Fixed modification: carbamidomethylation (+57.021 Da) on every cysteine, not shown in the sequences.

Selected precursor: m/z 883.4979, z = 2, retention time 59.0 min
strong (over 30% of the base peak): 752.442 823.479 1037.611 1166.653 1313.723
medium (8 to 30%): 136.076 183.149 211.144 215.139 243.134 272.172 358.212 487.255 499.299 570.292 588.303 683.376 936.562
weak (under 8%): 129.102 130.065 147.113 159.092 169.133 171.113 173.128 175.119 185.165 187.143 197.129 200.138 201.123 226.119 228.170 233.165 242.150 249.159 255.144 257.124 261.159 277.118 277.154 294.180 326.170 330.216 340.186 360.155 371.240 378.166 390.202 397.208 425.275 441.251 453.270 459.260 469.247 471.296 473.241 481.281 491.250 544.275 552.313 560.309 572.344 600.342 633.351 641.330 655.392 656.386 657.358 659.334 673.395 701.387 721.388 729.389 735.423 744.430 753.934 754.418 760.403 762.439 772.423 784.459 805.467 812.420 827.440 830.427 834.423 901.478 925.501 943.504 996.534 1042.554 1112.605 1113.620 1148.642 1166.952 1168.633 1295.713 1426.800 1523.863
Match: LEPLFETIAPGVGAVPR
P(correct): 99%
Precursor mass error: +2.2 ppm
Share of listed intensity explained: 80%
Bond coverage: 14 of 16
Residues the ladder does not order: L1-E2, G13-A14
Assignments:
internal-VP-CO	169.13
internal-AV	171.11
y1	175.12
internal-PL-CO	183.15
internal-VP	197.13
internal-PL	211.14
a2	215.14
internal-APG	226.12
internal-LF-CO	233.17
b2	243.13
y2-NH3	255.14
internal-LF	261.16
y2	272.17
internal-FE	277.12
b3	340.19
internal-PLF	358.21
internal-FET-H2O	360.16
y3	371.24
internal-FET	378.17
internal-LFE	390.20
a4	425.28
b4	453.27
internal-PGVGAV	481.28
internal-EPLF	487.26
internal-LFET	491.25
y5	499.30
a5	572.34
internal-PLFET	588.30
b5	600.34
y7	655.39
y13^2+	657.36
a6	701.39
b6	729.39
y8-NH3	735.42
y8	752.44
y15^2+	762.44
b7-H2O	812.42
y9	823.48
b7	830.43
b8-H2O	925.50
y10	936.56
b8	943.50
b9-H2O	996.53
y11	1037.61
y12-H2O	1148.64
y12	1166.65
b11	1168.63
y13-H2O	1295.71
y13	1313.72
y14	1426.80
y15	1523.86

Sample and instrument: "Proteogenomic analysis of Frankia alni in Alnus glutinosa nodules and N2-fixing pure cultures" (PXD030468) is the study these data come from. Taxon: Frankia alni. The sample: strain: ACN14a. Cleaved with trypsin. Acquisition instrument: Q Exactive HF.